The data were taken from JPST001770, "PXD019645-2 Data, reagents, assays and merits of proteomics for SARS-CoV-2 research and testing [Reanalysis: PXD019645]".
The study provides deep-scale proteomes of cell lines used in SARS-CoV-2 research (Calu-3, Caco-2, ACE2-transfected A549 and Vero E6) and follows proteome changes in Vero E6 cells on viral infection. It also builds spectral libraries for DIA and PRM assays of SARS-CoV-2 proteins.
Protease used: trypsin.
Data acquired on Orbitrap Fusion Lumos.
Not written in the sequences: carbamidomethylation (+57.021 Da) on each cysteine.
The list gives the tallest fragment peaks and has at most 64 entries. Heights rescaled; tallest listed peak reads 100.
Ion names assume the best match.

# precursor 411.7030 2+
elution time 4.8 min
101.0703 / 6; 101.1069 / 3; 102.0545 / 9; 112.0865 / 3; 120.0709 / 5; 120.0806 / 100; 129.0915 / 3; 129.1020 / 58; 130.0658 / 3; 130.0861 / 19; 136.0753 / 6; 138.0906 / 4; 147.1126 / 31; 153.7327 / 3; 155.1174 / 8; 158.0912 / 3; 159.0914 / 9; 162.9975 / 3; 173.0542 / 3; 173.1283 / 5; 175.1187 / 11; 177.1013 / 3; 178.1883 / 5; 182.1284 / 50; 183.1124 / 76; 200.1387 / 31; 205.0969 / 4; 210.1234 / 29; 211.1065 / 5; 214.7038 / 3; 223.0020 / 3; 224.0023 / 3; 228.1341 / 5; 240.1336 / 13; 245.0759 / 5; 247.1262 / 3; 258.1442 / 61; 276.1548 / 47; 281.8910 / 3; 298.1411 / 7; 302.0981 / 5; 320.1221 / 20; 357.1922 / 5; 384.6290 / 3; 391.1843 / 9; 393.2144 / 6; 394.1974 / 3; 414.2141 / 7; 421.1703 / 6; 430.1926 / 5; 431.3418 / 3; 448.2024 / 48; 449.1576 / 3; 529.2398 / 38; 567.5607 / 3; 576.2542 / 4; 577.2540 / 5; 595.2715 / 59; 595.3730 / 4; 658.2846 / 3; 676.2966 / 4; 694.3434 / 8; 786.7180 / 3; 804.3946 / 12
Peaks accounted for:
ion	m/z
y1 +K	147.11
y2 +E	276.15
y3 +D	391.18
y4 +G	448.20
y5 +F	595.27
y5²⁺	298.14
y6 +V	694.34
b2 +QV	228.13
b6	676.30
y1-H2O	129.10
y1-NH3	130.09
y2-H2O	258.14
y4-H2O	430.19
y5-H2O	577.25
b2-H2O	210.12
b2-NH3	211.11
b3-H2O	357.19
b4-H2O	414.21
b5-H2O	529.24
b6-H2O	658.28
a1	101.07
a2	200.14
int. GD	173.05
int. FG-CO	177.10
int. FG	205.10
int. DE	245.08
int. GDE	302.10
int. FGD	320.12
imm. K	101.11
imm. E	102.05
imm. F	120.08
Possible sequences:
- QVFGDEK, probability 99%
Monoisotopic mass: 821.3919 Da; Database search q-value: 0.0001; Precursor neutral mass: 821.391 Da